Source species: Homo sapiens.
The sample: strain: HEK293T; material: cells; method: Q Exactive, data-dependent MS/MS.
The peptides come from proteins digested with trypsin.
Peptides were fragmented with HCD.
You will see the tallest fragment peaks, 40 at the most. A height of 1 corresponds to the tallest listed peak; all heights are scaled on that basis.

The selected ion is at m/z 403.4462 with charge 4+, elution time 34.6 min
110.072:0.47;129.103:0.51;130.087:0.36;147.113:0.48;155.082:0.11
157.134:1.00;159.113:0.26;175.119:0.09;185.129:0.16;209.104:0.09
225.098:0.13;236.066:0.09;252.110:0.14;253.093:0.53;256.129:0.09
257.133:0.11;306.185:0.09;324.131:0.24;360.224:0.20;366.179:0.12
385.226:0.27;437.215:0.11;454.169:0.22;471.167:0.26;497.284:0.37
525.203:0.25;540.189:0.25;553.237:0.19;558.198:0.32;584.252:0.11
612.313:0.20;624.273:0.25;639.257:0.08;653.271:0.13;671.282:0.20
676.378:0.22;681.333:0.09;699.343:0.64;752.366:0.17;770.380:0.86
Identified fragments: y1 +K at 147.113, y3 +NV at 360.224, y4 +H at 497.284, y5 +D at 612.313, y6 +S at 699.343, y7 +A at 770.380, b2 +AL at 185.129, b4 +DH at 437.215, y1-H2O at 129.103, y1-NH3 at 130.087, y6-H2O at 681.333, y7-H2O at 752.366, a2 at 157.134, internal HA at 209.104, internal DH-CO at 225.098, internal HN at 252.110, internal DH at 253.093, internal DHA at 324.131, internal LDH at 366.179, internal SDHN at 454.169, internal DHAM(ox) at 471.167, immonium H at 110.072
Peptide: ALDHAM(ox)SVASDHNVK
P(correct): 99%
Chemical formula: C66H107N21O24S
Calculated monoisotopic mass: 1609.7519 Da
Mass error: +2.4 ppm
Explained intensity: 70%
Backbone bonds with an ion: 8 of 14
Species: Homo sapiens